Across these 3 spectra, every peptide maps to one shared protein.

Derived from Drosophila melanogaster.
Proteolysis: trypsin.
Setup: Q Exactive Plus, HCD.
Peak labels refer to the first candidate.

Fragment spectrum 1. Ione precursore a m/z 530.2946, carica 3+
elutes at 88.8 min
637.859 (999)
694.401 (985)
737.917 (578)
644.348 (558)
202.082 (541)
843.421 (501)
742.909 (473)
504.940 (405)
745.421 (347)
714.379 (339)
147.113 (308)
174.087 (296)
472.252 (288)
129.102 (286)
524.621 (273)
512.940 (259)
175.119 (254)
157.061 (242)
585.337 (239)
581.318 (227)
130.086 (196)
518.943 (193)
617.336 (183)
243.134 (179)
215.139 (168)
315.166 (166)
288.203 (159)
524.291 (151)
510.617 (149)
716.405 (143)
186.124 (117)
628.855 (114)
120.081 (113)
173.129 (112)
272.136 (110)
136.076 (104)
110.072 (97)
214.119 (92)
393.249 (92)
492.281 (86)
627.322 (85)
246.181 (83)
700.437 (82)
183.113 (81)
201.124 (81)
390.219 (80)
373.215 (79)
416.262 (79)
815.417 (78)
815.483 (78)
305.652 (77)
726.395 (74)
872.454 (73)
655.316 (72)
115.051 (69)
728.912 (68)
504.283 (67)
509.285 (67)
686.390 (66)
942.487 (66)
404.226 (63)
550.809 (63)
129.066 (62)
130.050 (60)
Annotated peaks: 147.113 y1 +K, 246.181 y2 +V, 393.249 y3 +F, 390.219 y6++ +EKE, 581.318 y9++ +RPE, 637.859 y10++ +L, 694.401 y11++ +L, 737.917 y12++ +S, 492.281 y12+++, 202.082 b2 +NS, 315.166 b3 +L, 129.102 y1-H2O, 130.086 y1-NH3, 504.283 y4-H2O, 628.855 y10-H2O++, 728.912 y12-H2O++, 174.087 a2, 524.291 prec-H2O+++, 524.621 prec-NH3+++, 173.129 SL-CO internal, 183.113 SL-H2O internal, 201.124 SL internal, 120.081 immonium F
Call: NSLLRPEEKEFVK - 99%
Probably co-isolated: VRSELEEVNNQLR [z=3] - 175.119 y1, 288.203 y2, 416.262 y3, 472.252 b4, 585.337 b5, 644.348 y5, 714.379 b6, 843.421 b7, 872.454 y7, 942.487 b8

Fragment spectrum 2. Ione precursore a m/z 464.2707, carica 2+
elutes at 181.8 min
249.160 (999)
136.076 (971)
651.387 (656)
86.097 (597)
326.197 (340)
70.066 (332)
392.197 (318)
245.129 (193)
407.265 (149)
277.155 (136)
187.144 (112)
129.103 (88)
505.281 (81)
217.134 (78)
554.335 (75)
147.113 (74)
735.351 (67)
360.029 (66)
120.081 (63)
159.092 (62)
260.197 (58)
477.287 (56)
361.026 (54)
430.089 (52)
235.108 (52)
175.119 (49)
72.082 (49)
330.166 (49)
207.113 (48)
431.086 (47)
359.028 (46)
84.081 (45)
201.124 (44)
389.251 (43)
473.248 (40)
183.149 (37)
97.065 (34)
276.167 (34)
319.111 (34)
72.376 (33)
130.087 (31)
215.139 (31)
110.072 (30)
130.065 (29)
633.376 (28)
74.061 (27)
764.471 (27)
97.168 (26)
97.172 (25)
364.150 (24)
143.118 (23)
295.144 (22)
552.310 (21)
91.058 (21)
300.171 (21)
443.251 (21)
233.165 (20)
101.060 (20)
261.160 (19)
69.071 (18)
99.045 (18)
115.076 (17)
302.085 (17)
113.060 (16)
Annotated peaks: 147.113 y1 +K, 260.197 y2 +L, 407.265 y3 +F, 554.335 y4 +F, 651.387 y5 +P, 326.197 y5++, 764.471 y6 +L, 277.155 b2 +YL, 129.103 y1-H2O, 130.087 y1-NH3, 249.160 a2, 217.134 PF-CO internal, 233.165 FL-CO internal, 245.129 PF internal, 261.160 FL internal, 295.144 FF internal, 392.197 PFF internal, 505.281 LPFF internal, 70.066 immonium P, 84.081 immonium K-NH3, 86.097 immonium L/I, 120.081 immonium F, 136.076 immonium Y
Call: YLPFFLK - 99%

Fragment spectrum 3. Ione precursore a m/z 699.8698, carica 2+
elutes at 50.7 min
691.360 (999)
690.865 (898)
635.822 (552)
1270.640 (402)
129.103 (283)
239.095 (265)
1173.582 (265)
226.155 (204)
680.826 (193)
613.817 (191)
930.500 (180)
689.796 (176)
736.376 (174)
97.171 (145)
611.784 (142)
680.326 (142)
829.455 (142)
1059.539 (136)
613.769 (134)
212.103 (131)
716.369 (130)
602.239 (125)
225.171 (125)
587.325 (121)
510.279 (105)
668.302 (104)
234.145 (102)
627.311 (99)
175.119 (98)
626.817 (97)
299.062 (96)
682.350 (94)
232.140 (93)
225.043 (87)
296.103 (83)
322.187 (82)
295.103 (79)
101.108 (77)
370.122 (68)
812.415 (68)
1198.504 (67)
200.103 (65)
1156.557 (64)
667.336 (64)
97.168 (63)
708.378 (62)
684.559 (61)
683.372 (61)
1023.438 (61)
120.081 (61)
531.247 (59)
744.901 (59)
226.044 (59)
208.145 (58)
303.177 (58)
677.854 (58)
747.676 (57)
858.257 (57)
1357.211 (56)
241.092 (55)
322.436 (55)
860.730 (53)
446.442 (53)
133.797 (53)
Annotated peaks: 175.119 y1 +R, 232.140 y2 +G, 587.325 y5 +QQV, 716.369 y6 +E, 829.455 y7 +L, 930.500 y8 +T, 1059.539 y9 +E, 1173.582 y10 +N, 1270.640 y11 +P, 635.822 y11++, 226.155 b2 +KP, 683.372 b6, 812.415 b7 +E, 1156.557 y10-NH3, 626.817 y11-H2O++, 627.311 y11-NH3++, 208.145 b2-H2O, 322.187 b3-H2O, 101.108 a1, 690.865 prec-H2O++, 691.360 prec-NH3++, 212.103 PN internal
Call: KPNETLEQQVGR - 99%

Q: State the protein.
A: NPC1 protein (Npc1a, Q9U5W1).

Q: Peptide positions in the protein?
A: KPNETLEQQVGR (717-728), NSLLRPEEKEFVK (983-995), YLPFFLK (996-1002).

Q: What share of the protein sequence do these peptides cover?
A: Sequence coverage is 2% (32 of 1287 residues).